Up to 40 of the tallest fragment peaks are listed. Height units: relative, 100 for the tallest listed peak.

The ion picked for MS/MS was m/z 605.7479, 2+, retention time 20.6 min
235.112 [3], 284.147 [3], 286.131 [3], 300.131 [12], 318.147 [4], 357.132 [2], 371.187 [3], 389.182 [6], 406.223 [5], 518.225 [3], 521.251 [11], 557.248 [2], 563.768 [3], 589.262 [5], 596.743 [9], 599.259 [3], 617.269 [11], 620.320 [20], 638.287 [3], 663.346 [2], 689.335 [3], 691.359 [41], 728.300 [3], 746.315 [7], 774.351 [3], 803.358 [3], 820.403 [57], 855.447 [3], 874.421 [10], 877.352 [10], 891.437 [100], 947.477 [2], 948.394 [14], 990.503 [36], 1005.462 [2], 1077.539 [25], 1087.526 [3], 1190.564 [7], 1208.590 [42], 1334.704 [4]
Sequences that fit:
1. DFAMEPDEEK | high, 90%
Modifications: none; Mass error: -3.9 ppm; Explained intensity: 12%; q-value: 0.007
Assigned peaks: 235.112 -> a2; 596.743 -> prec-H2O^2; 599.259 -> y5-H2O; 617.269 -> y5; 728.300 -> y6-H2O; 746.315 -> y6; 877.352 -> y7; 948.394 -> y8
Apparently also in the isolation window: MSVAEAVDATSK/2 at m/z 604.79, with 318.147 -> b3; 389.182 -> b4; 518.225 -> b5; 589.262 -> b6; 691.359 -> y7; 803.358 -> b8; 820.403 -> y8; 891.437 -> y9; 1077.539 -> y11

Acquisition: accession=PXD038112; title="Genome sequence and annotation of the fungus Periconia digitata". The biological material was derived from Periconia digitata. Sample conditions: strain: Y3 (CNCM I-4278); material: mycelium. The enzyme used for digestion was trypsin. The measurements were made on timsTOF Pro.